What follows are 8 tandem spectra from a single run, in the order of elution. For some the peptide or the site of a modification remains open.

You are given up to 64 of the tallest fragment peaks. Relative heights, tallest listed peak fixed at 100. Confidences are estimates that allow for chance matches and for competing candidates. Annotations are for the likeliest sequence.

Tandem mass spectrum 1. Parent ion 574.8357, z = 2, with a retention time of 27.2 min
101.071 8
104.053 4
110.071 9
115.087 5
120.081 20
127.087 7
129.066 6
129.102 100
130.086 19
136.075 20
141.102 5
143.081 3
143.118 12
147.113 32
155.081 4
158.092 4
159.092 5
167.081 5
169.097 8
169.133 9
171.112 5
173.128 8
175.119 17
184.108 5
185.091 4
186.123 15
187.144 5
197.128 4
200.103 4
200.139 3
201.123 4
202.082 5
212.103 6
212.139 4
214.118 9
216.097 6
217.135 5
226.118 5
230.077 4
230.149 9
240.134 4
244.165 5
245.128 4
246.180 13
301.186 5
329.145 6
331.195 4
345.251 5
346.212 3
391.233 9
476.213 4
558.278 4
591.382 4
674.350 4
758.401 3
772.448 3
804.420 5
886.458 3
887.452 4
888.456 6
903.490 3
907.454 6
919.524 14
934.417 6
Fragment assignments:
* 120.081 = immonium F
* 129.102 = y1-H2O
* 130.086 = y1-NH3
* 147.113 = y1
* 212.139 = b2-H2O
* 230.149 = b2
* 246.180 = y2
* 329.145 = internal DNV
* 345.251 = y3
* 346.212 = internal VFV
* 476.213 = internal DNVF
* 558.278 = b5
* 591.382 = y5
* 804.420 = b7
* 886.458 = b8-NH3
* 903.490 = b8
* 919.524 = y8
Proposed sequence: TKDNVFVVVK
Confidence: medium

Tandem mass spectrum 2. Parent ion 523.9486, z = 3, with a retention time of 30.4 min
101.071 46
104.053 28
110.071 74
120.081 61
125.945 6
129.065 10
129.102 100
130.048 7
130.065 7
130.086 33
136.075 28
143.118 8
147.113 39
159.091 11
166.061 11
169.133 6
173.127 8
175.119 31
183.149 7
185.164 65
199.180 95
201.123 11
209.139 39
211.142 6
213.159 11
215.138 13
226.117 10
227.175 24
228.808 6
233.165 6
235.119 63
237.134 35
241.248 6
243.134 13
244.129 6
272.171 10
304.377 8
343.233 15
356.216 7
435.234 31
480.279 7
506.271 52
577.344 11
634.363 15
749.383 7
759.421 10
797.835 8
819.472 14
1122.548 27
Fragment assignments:
* 104.053 = immonium M
* 110.071 = immonium H
* 136.075 = immonium Y
* 175.119 = y1
* 183.149 = a2
* 211.142 = b2
* 215.138 = b4-H2O^2
* 272.171 = y2
* 435.234 = y3
* 506.271 = y4
* 634.363 = y5
* 749.383 = y6
* 1122.548 = y9
Proposed sequence: IPHVLEMDKAYPR as its M+1 isotope
Confidence: high
PTMs: none; Residues the ladder does not order: I1-P2, H3-V4, L5-M7

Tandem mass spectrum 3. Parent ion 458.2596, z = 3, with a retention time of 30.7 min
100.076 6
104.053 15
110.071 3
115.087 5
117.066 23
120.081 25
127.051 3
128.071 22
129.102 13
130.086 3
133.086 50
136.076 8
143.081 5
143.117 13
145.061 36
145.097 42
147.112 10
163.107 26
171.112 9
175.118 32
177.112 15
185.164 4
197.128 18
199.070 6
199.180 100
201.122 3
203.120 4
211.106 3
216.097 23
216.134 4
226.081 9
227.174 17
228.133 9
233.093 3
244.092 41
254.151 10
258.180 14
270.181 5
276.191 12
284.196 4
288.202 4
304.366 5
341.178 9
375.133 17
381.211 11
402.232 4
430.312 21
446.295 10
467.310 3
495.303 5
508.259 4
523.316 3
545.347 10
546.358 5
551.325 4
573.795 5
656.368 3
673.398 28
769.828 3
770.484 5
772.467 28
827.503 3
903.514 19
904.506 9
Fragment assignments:
* 104.053 = immonium M
* 175.118 = y1
* 199.180 = a2
* 227.174 = b2
* 288.202 = y2
* 375.133 = internal NEM
* 430.312 = y3
* 508.259 = y8-NH3^2
* 573.795 = y9^2
* 656.368 = y5-NH3
* 673.398 = y5
* 772.467 = y6
* 903.514 = y7
Proposed sequence: LINEMVQDK[Methyl]LR
Confidence: fairly high
PTMs: methylation on K9; Precursor error: +1.9 ppm; Residues the ladder does not order: N3-E4, Q7-D8

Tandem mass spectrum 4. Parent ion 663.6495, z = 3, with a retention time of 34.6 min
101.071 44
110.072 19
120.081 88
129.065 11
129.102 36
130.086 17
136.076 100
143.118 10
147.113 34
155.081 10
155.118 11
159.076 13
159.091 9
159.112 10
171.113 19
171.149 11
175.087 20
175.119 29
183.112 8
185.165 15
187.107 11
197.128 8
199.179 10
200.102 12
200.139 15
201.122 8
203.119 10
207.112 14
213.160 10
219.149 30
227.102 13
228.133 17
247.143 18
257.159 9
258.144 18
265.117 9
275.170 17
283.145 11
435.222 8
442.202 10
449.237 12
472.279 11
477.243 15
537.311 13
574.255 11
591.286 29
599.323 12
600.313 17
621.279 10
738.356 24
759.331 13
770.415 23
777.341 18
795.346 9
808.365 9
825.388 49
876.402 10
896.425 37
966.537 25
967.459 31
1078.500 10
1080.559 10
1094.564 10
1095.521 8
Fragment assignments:
* 101.071 = immonium Q
* 120.081 = immonium F
* 129.102 = y1-H2O
* 130.086 = y1-NH3
* 136.076 = immonium Y
* 143.118 = a2
* 147.113 = y1
* 159.076 = internal TG
* 159.091 = immonium W
* 159.112 = internal SV-CO
* 171.113 = b2
* 187.107 = internal SV
* 200.102 = internal QA
* 200.139 = internal VQ-CO
* 228.133 = internal VQ
* 257.159 = y2-H2O
* 258.144 = y2-NH3
* 265.117 = internal YT
* 275.170 = y2
* 435.222 = b4
* 477.243 = y3
* 574.255 = y4-NH3
* 591.286 = y4
* 621.279 = b6
* 738.356 = y5
* 777.341 = b8-H2O
* 795.346 = b8
* 808.365 = y6-NH3
* 825.388 = y6
* 876.402 = b9-H2O
* 896.425 = y7
* 967.459 = y8
* 1078.500 = y9-NH3
* 1095.521 = y9
Proposed sequence: LGYTGESSVQAASFNW[Oxidation]QK
Confidence: fairly high
PTMs: oxidation on W16; Precursor error: -0.5 ppm; Residues the ladder does not order: L1-G2, Y3-T4, G5-E6

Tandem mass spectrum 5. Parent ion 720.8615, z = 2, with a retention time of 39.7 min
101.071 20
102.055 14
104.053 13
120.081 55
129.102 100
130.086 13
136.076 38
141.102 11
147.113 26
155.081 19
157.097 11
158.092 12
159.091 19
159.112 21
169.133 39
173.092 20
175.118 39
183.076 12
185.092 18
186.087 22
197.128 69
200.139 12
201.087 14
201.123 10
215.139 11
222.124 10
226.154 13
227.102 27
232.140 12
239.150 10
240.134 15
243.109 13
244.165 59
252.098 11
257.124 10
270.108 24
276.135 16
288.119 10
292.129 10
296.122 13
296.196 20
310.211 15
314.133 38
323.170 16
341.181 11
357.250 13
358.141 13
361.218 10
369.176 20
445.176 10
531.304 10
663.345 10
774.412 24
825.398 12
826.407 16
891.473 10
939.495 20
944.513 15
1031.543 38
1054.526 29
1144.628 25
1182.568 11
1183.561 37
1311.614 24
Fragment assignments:
* 101.071 = immonium Q
* 102.055 = immonium E
* 104.053 = immonium M
* 136.076 = immonium Y
* 158.092 = y1-NH3
* 159.091 = immonium W
* 175.118 = y1
* 232.140 = y2
* 239.150 = b2-H2O
* 240.134 = b2-NH3
* 369.176 = b3-NH3
* 531.304 = y4
* 825.398 = y6
* 826.407 = y6 isotope
* 1182.568 = y9
Proposed sequence: KQEDLYMWLGR as its M+2 isotope
Confidence: fairly high
PTMs: none; Residues the ladder does not order: K1-Q2, E3-L5, Y6-M7, W8-L9

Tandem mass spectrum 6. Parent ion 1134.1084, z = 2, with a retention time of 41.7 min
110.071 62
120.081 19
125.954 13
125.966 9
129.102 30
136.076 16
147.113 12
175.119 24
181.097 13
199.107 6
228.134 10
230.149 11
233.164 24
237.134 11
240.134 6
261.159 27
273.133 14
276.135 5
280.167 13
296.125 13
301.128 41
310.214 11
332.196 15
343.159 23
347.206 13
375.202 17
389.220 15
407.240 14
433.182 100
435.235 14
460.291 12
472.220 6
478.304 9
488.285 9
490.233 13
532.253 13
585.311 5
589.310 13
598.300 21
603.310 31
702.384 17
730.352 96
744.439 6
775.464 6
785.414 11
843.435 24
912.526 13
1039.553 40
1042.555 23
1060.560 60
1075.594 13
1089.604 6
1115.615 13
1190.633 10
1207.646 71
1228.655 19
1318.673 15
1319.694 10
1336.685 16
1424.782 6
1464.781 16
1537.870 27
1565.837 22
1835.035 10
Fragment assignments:
* 110.071 = immonium H
* 120.081 = immonium F
* 136.076 = immonium Y
* 181.097 = internal PT-H2O
* 199.107 = internal PT
* 228.134 = internal AGV
* 230.149 = internal TK
* 233.164 = a2
* 237.134 = internal VH
* 261.159 = b2
* 273.133 = internal HY-CO
* 276.135 = internal FAG
* 296.125 = y2
* 301.128 = internal HY
* 310.214 = internal PVL
* 332.196 = b3
* 343.159 = internal AGVD
* 375.202 = internal FAGV
* 389.220 = b4
* 433.182 = y3
* 435.235 = internal PTVH
* 460.291 = a5
* 478.304 = internal PAPVL
* 488.285 = b5
* 532.253 = y4
* 585.311 = b6-H2O
* 598.300 = internal PTVHY
* 603.310 = b6
* 702.384 = b7
* 730.352 = y6
* 785.414 = b8-H2O
* 843.435 = y7
* 1039.553 = y9
* 1042.555 = b10-H2O
* 1060.560 = b10
* 1190.633 = y11-NH3
* 1207.646 = y11
* 1228.655 = b12
* 1318.673 = y12-H2O
* 1336.685 = y12
* 1424.782 = b14
* 1464.781 = y13
* 1537.870 = b15
* 1565.837 = y14
* 1835.035 = b18
Proposed sequence: IFAGVDVTKEPAPVLPTVHYN
Confidence: high
PTMs: none; Precursor error: +1.1 ppm; Residues the ladder does not order: I1-F2, P11-A12, P13-V14, P16-T17, Y20-N21

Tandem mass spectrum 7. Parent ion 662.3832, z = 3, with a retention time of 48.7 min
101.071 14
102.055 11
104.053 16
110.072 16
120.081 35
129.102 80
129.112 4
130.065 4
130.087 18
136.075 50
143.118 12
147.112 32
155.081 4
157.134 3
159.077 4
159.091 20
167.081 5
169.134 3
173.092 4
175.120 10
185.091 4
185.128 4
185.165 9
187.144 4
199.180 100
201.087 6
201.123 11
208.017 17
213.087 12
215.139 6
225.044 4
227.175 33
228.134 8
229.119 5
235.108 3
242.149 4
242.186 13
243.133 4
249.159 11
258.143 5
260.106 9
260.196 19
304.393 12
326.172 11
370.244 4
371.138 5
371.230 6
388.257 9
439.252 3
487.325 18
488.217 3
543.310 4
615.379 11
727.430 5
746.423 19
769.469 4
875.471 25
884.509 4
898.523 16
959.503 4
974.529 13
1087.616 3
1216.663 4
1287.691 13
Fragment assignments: none made
Proposed sequence: no confident match

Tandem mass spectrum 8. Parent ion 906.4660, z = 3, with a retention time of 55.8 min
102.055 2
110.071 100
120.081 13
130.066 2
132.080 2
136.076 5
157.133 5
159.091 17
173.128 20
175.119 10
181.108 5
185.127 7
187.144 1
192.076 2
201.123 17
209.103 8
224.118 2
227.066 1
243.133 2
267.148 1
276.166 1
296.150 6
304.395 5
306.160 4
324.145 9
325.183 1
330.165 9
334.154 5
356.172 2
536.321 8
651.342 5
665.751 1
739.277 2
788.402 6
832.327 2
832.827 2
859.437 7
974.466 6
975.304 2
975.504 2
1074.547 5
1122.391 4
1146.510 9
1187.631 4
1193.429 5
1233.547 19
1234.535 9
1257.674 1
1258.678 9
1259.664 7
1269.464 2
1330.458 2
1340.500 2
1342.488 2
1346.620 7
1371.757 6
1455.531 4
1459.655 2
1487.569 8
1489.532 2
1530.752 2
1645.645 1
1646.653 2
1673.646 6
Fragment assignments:
* 110.071 = immonium H
* 120.081 = immonium F
* 157.133 = a2
* 173.128 = internal LS-CO
* 175.119 = y1
* 181.108 = internal AH-CO
* 185.127 = b2
* 201.123 = internal LS
* 209.103 = internal AH
* 276.166 = y2
* 536.321 = y4
* 651.342 = y5
* 788.402 = y6
* 859.437 = y7
* 974.466 = y8
* 1074.547 = b10
* 1146.510 = y10
* 1187.631 = b11
* 1233.547 = y11
* 1258.678 = b12
* 1346.620 = y12
* 1371.757 = b13
* 1530.752 = y14
Proposed sequence: ALE[Methyl]M[Oxidation]E[Methyl]AVSKALAILSGDDAHDLFTR
Confidence: very low
Alternative assignments: ALEM[Oxidation]E[Methyl]AVSK[Methyl]ALAILSGDDAHDLFTR (very low); ALE[Methyl]M[Oxidation]EAVSK[Methyl]ALAILSGDDAHDLFTR (very low)
The doubt is over which residue is modified.

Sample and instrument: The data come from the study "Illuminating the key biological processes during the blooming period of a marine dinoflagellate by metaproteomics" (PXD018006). The sample under study is from Prorocentrum donghaiense. The sample: material: cells (field phytoplankton); setting: coastal sea, dinoflagellate bloom area; extract: tryptic peptides, high-pH reversed-phase fraction. The proteins had been digested by trypsin. Instrument: Q Exactive HF (fragmentation by HCD).